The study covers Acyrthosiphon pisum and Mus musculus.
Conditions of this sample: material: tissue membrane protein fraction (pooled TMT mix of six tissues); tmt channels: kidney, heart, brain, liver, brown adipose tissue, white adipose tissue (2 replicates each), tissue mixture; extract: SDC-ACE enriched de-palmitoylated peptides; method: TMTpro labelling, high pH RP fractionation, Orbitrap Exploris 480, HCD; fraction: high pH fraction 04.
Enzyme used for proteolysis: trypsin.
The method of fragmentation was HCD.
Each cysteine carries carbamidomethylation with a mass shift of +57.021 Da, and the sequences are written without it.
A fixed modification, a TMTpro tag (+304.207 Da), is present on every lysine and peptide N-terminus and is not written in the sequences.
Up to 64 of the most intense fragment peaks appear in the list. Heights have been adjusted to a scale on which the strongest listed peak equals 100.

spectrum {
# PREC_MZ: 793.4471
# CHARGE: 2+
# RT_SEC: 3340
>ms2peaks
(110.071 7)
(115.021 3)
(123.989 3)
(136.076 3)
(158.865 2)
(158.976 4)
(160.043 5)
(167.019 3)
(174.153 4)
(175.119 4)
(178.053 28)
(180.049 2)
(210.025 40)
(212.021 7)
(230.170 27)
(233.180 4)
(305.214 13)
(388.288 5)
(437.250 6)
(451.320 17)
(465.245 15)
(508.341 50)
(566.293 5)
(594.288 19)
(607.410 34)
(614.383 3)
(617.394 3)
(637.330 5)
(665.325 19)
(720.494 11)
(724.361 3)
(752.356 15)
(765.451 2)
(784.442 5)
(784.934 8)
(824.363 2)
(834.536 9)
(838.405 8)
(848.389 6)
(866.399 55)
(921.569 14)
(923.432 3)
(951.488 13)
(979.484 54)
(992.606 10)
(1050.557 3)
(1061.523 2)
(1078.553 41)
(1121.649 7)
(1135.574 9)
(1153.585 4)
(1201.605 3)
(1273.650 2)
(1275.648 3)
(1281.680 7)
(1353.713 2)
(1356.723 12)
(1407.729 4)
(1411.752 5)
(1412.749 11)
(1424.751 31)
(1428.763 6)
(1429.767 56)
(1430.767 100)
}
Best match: CEASNIVGK 0.99
Protein: Cell adhesion molecule 1 (Cadm1, Q8R5M8); Protein's organism: Mus musculus; Stretches of unproven order: none
What each peak is: 866.399 b5, 979.484 b6, 508.341 y2, 1078.553 b7, 607.410 y3, 594.288 b2, 665.325 b3, 451.320 y1, 752.356 b4, 465.245 b1, 921.569 y6, 951.488 a6, 305.214 intact tag, 720.494 y4, 992.606 y7, 834.536 y5, 1135.574 b8, 784.934 precursor-NH3++, 838.405 a5, 1121.649 y8, 848.389 b5-H2O, 437.250 a1, 784.442 precursor-H2O++, 566.293 a2, 637.330 a3, 724.361 a4, 1050.557 a7, 1061.523 b7-NH3